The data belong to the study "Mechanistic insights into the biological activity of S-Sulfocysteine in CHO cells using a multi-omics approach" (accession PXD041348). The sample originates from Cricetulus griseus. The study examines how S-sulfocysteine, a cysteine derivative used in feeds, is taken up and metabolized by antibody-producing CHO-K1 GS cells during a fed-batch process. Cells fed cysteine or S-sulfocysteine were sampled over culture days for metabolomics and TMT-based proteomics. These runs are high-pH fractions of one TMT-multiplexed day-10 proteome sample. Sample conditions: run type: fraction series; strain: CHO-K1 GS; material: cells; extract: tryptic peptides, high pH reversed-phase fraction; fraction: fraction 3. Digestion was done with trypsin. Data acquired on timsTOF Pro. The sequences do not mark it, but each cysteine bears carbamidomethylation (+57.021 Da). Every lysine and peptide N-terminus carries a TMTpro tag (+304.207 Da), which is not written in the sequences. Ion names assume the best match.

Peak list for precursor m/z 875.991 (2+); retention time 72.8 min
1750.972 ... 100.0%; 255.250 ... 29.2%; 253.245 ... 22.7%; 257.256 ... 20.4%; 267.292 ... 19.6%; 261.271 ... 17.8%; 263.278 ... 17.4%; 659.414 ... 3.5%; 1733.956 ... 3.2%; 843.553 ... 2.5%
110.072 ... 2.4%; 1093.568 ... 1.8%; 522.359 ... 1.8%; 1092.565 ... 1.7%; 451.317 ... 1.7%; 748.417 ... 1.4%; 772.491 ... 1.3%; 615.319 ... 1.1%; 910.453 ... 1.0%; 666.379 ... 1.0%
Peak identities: 451.317 (y1+ +K) | 522.359 (y2+ +A) | 659.414 (y3+ +H) | 772.491 (y4+ +I) | 843.553 (y5+ +A) | 666.379 (y9++) | 748.417 (b4+) | 1092.565 (b7+ +CAI) | 615.319 (b8++ +H) | 1750.972 (parent+) | 110.072 (immonium H) | 1093.568 (b7+ M+1)
Peptide call: DTNLCAIHAK
Confidence: 0.65
Other candidates: DTNLCALHAK - 0.25
I/L variants: identical fragment masses.